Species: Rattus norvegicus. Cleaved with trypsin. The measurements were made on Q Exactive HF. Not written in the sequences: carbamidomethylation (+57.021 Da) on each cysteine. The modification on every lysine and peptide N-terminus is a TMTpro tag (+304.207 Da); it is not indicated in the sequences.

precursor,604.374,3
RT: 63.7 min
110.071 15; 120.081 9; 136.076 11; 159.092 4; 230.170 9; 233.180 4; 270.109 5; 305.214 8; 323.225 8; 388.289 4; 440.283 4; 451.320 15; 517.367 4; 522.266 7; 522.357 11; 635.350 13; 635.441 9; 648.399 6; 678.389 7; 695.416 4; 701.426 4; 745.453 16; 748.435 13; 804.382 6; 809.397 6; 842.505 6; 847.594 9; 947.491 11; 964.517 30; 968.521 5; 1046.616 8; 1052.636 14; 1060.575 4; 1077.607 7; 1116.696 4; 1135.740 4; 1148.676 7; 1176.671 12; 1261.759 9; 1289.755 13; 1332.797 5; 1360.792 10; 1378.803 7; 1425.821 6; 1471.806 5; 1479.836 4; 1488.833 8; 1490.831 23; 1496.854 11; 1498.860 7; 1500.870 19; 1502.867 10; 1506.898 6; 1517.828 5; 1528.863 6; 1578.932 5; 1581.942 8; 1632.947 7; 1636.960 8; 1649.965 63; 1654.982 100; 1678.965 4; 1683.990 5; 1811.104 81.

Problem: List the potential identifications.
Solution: {"SFRPGDIVLAK": "very strong, 99%"}

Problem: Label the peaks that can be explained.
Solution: 1811.104 precursor | 964.517 b6 | 451.320 y1 | 1289.755 b9 | 1176.671 b8 | 522.357 y2 | 947.491 b6-NH3 | 1360.792 b10 | 120.081 immonium F | 635.441 y3 | 1261.759 a9 | 847.594 y5 | 305.214 whole tag | 1077.607 b7 | 1148.676 a8 | 678.389 b3-NH3 | 1332.797 a10 | 270.109 int(PGD) | 695.416 b3 | 1060.575 b7-NH3 | 1116.696 y8 | 701.426 y10-H2O^2+